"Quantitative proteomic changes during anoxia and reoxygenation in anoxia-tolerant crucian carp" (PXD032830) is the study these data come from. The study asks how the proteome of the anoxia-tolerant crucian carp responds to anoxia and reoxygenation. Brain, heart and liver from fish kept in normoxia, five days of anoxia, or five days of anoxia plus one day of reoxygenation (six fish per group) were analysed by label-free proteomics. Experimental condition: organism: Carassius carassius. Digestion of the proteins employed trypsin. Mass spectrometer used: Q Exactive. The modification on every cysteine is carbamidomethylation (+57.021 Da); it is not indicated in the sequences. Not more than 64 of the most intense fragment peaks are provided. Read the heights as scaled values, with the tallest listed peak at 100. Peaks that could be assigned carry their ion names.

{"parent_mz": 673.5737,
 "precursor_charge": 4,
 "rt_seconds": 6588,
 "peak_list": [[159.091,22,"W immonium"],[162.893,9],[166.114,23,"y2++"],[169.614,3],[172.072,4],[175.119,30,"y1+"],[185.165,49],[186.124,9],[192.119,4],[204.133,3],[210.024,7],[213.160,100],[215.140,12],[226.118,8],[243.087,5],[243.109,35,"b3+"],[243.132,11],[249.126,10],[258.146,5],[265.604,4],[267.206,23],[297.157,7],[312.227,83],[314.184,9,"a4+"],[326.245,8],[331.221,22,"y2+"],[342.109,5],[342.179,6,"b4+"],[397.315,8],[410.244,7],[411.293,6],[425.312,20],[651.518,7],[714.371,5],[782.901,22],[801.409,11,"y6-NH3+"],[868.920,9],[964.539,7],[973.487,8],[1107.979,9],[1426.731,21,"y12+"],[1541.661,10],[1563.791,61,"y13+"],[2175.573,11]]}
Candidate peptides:
- AGNVLEEGWGDHGYAFGLMQIDRR, fairly confident, 90%
Mods: none
Error: -0.1 ppm
Cleavages seen: 6 of 23
Stretches of unproven order: A1-N3, L5-D11, G13-D22